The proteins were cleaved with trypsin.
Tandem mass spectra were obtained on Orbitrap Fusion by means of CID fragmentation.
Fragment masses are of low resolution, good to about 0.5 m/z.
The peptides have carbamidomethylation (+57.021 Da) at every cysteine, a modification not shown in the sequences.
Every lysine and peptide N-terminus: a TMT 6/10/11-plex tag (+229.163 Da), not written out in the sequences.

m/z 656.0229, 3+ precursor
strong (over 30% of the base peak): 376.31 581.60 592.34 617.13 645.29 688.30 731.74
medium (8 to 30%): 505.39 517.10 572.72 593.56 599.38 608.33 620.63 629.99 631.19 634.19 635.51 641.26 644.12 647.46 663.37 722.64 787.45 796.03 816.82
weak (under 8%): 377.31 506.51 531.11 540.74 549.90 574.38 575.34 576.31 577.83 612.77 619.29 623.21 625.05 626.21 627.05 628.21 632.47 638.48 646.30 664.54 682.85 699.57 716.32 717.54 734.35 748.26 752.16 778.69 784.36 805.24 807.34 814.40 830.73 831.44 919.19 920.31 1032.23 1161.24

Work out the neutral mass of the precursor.
Evaluating 3 × (m/z − 1.00728) gives 1965.047 Da.

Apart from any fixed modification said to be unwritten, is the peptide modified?
Negative.

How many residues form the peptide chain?
It contains 14 residues.

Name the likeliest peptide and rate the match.
FLEEGNLEAAASEK, secure

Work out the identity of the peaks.
b9^2+ at 617.13; b11^2+ at 688.30; y9^2+ or b8^2+ at 581.60; b12^2+ at 731.74; y3 at 592.34; y1 at 376.31; y2 at 505.39; b7^2+ at 517.10; b12-H2O^2+ at 722.64; y4 at 663.37; y5 at 734.35; y2 M+1 at 506.51; y3-H2O at 574.38; y4 M+1 at 664.54; b3 at 619.29

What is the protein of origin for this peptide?
Oxysterol-binding protein-related protein 6 (OSBPL6, Q9BZF3), residues 859 to 872.

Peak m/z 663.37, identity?
Assignment for m/z 663.37: y4, i.e. the last 4 residues (ASEK), charge 1+.